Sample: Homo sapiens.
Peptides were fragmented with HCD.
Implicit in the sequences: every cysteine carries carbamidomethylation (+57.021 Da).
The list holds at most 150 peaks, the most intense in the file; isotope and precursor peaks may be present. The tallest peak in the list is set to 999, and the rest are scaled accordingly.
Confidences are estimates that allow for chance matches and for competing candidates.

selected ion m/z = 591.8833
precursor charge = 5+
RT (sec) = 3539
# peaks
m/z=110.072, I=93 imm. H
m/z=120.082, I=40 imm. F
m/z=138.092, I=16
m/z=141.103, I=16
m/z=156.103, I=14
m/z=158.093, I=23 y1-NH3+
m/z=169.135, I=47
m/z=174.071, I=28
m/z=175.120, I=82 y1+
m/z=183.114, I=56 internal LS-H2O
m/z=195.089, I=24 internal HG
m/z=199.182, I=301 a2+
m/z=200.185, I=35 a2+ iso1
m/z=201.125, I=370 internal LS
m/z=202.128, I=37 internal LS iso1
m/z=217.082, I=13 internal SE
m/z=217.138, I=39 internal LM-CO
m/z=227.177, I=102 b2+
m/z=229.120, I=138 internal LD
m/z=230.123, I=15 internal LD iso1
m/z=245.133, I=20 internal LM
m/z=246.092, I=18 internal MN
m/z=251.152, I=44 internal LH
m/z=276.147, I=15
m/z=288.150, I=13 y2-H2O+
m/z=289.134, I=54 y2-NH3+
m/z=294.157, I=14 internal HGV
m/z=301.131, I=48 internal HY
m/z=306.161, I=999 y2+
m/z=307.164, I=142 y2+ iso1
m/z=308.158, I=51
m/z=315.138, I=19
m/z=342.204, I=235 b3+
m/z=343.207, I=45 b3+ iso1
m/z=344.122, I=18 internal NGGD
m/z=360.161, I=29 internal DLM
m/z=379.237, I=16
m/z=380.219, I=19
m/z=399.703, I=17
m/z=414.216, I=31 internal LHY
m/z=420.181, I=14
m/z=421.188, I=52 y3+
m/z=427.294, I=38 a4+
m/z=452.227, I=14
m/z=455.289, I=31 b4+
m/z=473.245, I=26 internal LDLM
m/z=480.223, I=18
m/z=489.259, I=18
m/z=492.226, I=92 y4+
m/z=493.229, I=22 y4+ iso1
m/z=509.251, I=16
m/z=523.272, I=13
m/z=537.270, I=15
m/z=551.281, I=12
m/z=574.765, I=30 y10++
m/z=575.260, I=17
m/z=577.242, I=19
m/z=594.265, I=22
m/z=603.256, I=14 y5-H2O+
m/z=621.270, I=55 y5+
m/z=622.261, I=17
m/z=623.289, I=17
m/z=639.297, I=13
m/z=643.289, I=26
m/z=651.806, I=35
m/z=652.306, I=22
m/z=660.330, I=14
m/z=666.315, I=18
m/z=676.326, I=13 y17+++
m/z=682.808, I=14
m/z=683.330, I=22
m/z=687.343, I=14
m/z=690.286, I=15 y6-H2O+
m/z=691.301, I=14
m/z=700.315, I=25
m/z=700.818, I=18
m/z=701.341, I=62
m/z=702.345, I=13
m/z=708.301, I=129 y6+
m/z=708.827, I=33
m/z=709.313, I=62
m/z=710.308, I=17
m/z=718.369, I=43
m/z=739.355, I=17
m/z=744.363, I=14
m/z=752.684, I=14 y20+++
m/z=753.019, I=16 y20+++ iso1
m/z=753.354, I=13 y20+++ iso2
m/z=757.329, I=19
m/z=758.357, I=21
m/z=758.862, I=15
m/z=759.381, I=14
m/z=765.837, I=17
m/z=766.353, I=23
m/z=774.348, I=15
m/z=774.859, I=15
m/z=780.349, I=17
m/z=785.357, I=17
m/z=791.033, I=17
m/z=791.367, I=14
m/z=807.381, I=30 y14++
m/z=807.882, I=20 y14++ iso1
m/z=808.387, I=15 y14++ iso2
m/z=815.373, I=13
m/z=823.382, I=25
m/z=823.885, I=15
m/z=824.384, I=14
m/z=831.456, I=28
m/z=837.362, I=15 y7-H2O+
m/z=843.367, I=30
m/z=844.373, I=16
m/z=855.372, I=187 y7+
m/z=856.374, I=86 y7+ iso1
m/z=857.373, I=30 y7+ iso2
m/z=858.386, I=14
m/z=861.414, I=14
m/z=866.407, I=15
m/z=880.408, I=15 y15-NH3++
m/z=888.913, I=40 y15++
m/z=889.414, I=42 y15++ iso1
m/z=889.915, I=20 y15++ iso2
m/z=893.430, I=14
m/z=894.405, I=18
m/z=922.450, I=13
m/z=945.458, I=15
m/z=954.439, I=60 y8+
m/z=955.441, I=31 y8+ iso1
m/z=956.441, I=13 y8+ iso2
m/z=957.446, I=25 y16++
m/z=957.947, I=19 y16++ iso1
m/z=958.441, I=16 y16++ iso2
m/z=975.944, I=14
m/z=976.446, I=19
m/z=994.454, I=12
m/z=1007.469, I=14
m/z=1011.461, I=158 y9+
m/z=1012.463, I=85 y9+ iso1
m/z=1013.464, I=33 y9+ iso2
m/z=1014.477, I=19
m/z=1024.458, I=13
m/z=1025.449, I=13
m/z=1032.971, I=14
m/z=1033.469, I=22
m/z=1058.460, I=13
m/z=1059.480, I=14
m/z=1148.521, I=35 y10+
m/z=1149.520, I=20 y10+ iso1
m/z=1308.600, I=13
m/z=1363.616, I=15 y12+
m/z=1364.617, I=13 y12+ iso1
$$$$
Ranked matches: {"ILDLMNGGDLHYHLSQHGVFSEADMR": "99%"}
Formula: C128H195N37O40S2
Error: -0.1 ppm
Cleavages seen: 19 of 25
Source protein: Beta-adrenergic receptor kinase 1 (GRK2, P25098)
Location: 270-295
Measured neutral mass: 2954.380 Da
Order not shown by the fragments: M5-N6, G7-D9, H13-L14, S15-Q16